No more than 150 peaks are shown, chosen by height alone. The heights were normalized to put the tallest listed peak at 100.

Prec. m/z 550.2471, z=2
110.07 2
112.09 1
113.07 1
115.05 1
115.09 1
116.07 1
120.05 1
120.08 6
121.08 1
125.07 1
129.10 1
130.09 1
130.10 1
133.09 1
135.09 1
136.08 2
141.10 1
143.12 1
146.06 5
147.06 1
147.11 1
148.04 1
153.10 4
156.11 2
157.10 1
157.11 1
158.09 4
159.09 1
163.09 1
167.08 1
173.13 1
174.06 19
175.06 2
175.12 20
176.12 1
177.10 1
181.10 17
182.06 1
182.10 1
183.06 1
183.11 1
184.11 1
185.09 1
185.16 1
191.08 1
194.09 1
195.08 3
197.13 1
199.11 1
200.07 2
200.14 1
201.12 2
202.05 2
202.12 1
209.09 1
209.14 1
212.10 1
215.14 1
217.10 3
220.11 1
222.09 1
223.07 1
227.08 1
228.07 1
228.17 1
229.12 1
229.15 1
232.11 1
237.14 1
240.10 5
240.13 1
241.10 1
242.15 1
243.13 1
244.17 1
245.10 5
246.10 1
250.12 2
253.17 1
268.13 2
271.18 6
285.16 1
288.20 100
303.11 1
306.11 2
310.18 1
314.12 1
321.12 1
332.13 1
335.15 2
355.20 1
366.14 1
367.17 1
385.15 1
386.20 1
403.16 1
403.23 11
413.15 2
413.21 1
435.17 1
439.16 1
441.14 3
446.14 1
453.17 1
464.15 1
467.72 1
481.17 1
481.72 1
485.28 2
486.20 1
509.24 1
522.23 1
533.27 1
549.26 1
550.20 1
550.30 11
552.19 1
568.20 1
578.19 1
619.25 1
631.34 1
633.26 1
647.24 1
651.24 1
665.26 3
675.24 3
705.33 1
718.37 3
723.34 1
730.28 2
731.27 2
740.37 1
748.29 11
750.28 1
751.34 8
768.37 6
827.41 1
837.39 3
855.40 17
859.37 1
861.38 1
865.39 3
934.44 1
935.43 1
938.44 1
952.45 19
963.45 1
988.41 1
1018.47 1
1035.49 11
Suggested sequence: M(+15.99)PSW(+31.99)FDLR (fairly high)
Elemental formula: C49H70N12O15S; Error: -0.7 ppm; Explained intensity: 64%; Backbone bonds with an ion: 6 of 7; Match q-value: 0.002; Taxon: Spodoptera frugiperda; Neutral mass: 1098.480 Da; Order taken from the database: W4-F5
Peak labels: 175.12 [y1], 288.20 [y2], 403.23 [y3], 768.37 [y5], 855.40 [y6], 952.45 [y7], 245.10 [b2], 332.13 [b3], 157.11 [y1-H2O], 158.09 [y1-NH3], 271.18 [y2-NH3], 386.20 [y3-NH3], 533.27 [y4-NH3], 751.34 [y5-NH3], 837.39 [y6-H2O], 934.44 [y7-H2O], 935.43 [y7-NH3], 467.72 [y7-H2O++], 181.10 [b2-CH4SO], 227.08 [b2-H2O], 268.13 [b3-CH4SO], 314.12 [b3-H2O], 486.20 [b4-CH4SO], 748.29 [b6-CH4SO], 861.38 [b7-CH4SO], 120.05 [a1], 217.10 [a2], 157.10 [PS-CO internal], 167.08 [PS-H2O internal], 185.09 [PS internal], 201.12 [DL-CO internal], 229.12 [DL internal], 306.11 [SW(+31.99) internal], 366.14 [W(+31.99)F internal], 385.15 [PSW(+31.99)-H2O internal], 403.16 [PSW(+31.99) internal], 435.17 [SW(+31.99)F-H2O internal], 453.17 [SW(+31.99)F internal], 481.17 [W(+31.99)FD internal], 568.20 [SW(+31.99)FD internal], 665.26 [PSW(+31.99)FD internal], 112.09 [R-NH3 immonium], 120.08 [F immonium], 159.09 [W immonium], 121.08 [F immonium isotope], 176.12 [y1 isotope], 182.10 [b2-CH4SO isotope], 246.10 [b2 isotope]

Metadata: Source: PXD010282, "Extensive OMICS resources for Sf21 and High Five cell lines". Organisms in this study: Spodoptera frugiperda and Trichoplusia ni. Recorded for this sample: strain: Sf21; material: cells; extract: tryptic peptides, high pH reversed-phase prefractionated; method: MaxQuant Andromeda peak list, HCD FTMS. Digestion enzyme: trypsin. Note that fragments of known charge are reported as if singly charged.